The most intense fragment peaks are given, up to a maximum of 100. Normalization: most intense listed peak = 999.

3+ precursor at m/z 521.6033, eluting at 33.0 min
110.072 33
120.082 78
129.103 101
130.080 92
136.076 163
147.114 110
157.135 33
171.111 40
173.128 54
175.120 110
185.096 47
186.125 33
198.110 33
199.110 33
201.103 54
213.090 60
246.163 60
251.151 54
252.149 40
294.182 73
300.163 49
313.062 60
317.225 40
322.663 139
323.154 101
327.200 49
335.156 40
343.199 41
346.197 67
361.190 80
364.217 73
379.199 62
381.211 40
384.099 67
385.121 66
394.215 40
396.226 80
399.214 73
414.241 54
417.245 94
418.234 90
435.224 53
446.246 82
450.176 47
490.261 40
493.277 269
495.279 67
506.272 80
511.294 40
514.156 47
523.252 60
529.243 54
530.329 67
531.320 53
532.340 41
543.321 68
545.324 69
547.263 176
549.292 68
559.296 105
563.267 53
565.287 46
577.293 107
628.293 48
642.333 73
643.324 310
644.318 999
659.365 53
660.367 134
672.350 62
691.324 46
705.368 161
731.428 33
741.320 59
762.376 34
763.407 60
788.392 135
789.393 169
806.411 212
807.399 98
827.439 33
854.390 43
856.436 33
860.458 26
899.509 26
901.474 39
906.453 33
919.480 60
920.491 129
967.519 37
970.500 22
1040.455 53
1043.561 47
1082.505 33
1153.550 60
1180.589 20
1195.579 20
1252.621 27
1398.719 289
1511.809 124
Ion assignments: y1+ 175.12; y3+ 361.19; y4+ 547.26; y5+ 644.32; y5++ 322.66; y6++ 379.20; b2+ 251.15; b4+ 493.28; b6+ 705.37; b7+ 806.41; b8+ 919.48; y4-H2O+ 529.24; b7-H2O+ 788.39; b8-H2O+ 901.47; H immonium 110.07
Top candidate: HLLEPDTLPWADR (99%)
Modifications: none
Formula: C71H107N19O21
Calculated mass: 1561.7889 Da
Error: -0.5 ppm
Matched intensity: 31%
Cleavages seen: 8 of 12
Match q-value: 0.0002
Measured neutral mass: 1561.788 Da
Residues whose order the peaks leave open: H1-L2, L3-E4, P5-D6, A11-D12

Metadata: Species sampled: Cucumis melo var. momordica. Conditions of this sample: material: phloem sap extracellular vesicles. Enzyme: trypsin. Acquisition was done on TripleTOF 5600.